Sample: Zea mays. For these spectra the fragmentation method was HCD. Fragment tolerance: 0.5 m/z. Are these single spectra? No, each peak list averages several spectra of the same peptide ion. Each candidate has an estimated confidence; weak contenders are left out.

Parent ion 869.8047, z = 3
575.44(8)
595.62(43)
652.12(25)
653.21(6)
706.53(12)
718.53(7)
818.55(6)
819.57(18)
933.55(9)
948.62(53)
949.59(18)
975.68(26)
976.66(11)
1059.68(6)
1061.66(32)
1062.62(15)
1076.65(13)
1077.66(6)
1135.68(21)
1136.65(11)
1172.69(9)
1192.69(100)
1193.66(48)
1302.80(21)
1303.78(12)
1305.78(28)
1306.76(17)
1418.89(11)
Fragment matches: 718.53 = y6, 975.68 = y9 +LSG, 1135.68 = y10 +C(cam), 1192.69 = y11 +G, 1305.78 = y12 +L, 1418.89 = y13 +L, 819.57 = b8, 948.62 = b9 +E, 1061.66 = b10 +L, 595.62 = b11(2+) +Q, 1302.80 = b12 +L, 652.12 = b12(2+), 1059.68 = b20(2+), 575.44 = b6-NH3, 1172.69 = b11-NH3, 949.59 = b9+i, 976.66 = y9+i, 1062.62 = b10+i, 1136.65 = y10+i, 1193.66 = y11+i, 1303.78 = b12+i, 1306.76 = y12+i
ID: IGHLGNLNELQLLGC(cam)LSGVEMVLK (90%)
Modifications: carbamidomethylation on C15
Matched intensity: 91%
Bonds covered: 10 of 23